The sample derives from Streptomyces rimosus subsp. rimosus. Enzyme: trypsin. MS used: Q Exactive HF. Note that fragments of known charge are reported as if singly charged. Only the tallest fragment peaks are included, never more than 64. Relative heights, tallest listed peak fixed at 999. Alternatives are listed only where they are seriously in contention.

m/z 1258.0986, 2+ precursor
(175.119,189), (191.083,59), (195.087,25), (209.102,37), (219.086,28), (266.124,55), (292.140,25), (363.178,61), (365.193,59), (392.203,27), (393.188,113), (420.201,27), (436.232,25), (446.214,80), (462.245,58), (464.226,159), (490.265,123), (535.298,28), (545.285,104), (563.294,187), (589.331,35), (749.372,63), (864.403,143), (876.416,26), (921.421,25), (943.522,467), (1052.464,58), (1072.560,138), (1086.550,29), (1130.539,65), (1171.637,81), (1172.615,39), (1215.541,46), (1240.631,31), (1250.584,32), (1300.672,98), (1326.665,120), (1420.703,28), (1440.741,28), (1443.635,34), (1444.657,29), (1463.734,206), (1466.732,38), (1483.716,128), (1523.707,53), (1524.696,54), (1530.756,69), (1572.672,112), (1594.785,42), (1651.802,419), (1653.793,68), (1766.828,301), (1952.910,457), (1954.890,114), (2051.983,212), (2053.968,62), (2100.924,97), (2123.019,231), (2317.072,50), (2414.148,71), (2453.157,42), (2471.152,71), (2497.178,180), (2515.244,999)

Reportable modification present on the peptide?
The answer is no.

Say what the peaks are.
y1 = 175.119; internal GH = 195.087; internal HA = 209.102; internal GHA = 266.124; internal PGH = 292.140; internal PGHA = 363.178; a4 = 365.193; b4 = 393.188; a5 = 436.232; b5-H2O = 446.214; internal PGHAV = 462.245; b5 = 464.226; y4 = 490.265; a6 = 535.298; b6-H2O = 545.285; b6 = 563.294; y5 = 589.331; b7 = 749.372; b8 = 864.403; b9 = 921.421; y9 = 943.522; b10 = 1052.464; y10 = 1072.560; y20++ = 1130.539; y11 = 1171.637; b11 = 1215.541; y12 = 1300.672; b13 = 1443.635; y13 = 1463.734; b14 = 1572.672; y14 = 1594.785; y15 = 1651.802; y16 = 1766.828; y17 = 1952.910; y18 = 2051.983; y19 = 2123.019; y21 = 2317.072; y22 = 2414.148

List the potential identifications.
TPGHAVWDGMYEVEPGTVVTVDR
Assignment confidence: very high
Runners-up: -

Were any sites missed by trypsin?
None.

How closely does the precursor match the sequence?
Error in ppm: -0.9 (calculated m/z 1258.0997).